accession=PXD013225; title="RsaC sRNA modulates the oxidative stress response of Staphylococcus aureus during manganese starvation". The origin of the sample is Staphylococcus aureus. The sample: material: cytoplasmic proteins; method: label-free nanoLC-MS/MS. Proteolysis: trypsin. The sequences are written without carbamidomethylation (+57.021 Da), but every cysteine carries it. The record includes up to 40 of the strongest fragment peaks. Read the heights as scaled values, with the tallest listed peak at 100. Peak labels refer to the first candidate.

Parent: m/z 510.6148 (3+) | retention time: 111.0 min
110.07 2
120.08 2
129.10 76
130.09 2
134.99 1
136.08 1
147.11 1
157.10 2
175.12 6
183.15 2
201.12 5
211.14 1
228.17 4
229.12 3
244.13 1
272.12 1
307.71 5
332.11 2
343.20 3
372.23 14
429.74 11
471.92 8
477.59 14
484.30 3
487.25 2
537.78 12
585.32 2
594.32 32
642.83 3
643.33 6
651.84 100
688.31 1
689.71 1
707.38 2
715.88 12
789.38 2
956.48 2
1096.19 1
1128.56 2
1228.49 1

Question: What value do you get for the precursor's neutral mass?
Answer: Taking the proton mass 1.00728 off the m/z and then multiplying by 3 gives 1528.823 Da.

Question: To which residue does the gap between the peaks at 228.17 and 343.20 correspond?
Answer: The residue mass of aspartate (D) is 115.03, which matches the gap of 115.03.

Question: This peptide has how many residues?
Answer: It contains 13 residues.

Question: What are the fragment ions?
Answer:
| m/z | ion |
|---|---|
| 651.84 | y11^2 |
| 594.32 | y10^2 |
| 477.59 | y12^3 |
| 372.23 | y6^2 |
| 715.88 | y12^2 |
| 537.78 | y9^2 |
| 429.74 | y7^2 |
| 643.33 | y11-NH3^2 |
| 175.12 | y1 |
| 307.71 | y5^2 |
| 201.12 | DL-CO internal |
| 228.17 | b2 |
| 343.20 | b3 |
| 484.30 | y4-NH3 |
| 229.12 | DL internal |
| 642.83 | y11-H2O^2 |
| 707.38 | y12-NH3^2 |
| 585.32 | y10-H2O^2 |
| 487.25 | y8^2 |
| 956.48 | y8-NH3 |
| 332.11 | TDD internal |
| 211.14 | b2-NH3 |
| 244.13 | KD internal |

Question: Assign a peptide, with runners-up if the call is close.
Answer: {"VKDLTDDELGRIR": 0.99}